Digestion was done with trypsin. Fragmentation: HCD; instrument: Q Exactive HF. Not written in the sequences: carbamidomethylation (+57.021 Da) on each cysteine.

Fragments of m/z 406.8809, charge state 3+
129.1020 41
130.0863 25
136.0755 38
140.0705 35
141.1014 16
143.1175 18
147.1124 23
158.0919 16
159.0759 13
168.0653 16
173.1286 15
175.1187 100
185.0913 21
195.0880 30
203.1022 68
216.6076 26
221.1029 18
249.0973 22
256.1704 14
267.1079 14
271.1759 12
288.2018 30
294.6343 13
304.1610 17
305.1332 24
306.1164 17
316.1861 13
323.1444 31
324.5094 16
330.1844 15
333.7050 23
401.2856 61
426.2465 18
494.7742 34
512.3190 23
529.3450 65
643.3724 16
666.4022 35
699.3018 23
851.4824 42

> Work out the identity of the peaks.
y1 +R 175.1187; y2 +L 288.2018; y3 +L 401.2856; y4 +Q 529.3450; y5 +H 666.4022; y5++ 333.7050; y7 +GQ 851.4824; y7++ 426.2465; y8++ +H 494.7742; y8+++ 330.1844; y1-NH3 158.0919; y2-NH3 271.1759; y4-NH3 512.3190; a2 203.1022; HG internal 195.0880; EH-H2O internal 249.0973; EH internal 267.1079; HGQ internal 323.1444

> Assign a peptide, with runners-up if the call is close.
TEHGQHQLLR (high)